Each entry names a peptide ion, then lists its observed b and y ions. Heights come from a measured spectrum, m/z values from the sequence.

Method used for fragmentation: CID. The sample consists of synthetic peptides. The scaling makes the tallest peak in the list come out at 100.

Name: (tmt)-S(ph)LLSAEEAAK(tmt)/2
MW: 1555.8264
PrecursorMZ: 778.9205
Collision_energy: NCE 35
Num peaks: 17
376.276 55 y1
397.169 30 b1
447.313 37 y2
510.253 13 b2
518.350 71 y3
524.298 3 y8(2+)
623.337 64 b3
647.393 50 y4
710.369 3 b4
847.472 60 y6
910.448 22 b6
934.504 100 y7
1039.491 26 b7
1047.588 44 y8
1110.528 17 b8
1160.672 47 y9
1181.565 19 b9

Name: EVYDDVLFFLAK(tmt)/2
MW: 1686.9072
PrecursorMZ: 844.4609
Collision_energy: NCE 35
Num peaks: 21
376.276 100 y1
447.313 99 y2
507.209 3 b4
533.847 1 y7(2+)
560.397 89 y3
622.235 1 b5
648.874 1 y9(2+)
707.465 99 y4
721.304 31 b6
730.405 8 y10(2+)
779.940 15 y11(2+)
834.388 30 b7
854.534 61 y5
967.618 46 y6
981.456 58 b8
1066.686 3 y7
1128.525 48 b9
1241.609 79 b10
1296.740 3 y9
1312.646 79 b11
1459.803 1 y10

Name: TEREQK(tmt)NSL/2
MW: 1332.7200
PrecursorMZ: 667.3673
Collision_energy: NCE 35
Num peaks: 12
387.199 4 b3
474.272 3 y6(2+)
501.283 4 b6(2+)
516.241 11 b4
552.322 100 y7(2+)
558.304 21 b7(2+)
601.820 33 b8(2+)
616.843 10 y8(2+)
644.300 17 b5
690.435 10 y4
818.493 16 y5
947.536 14 y6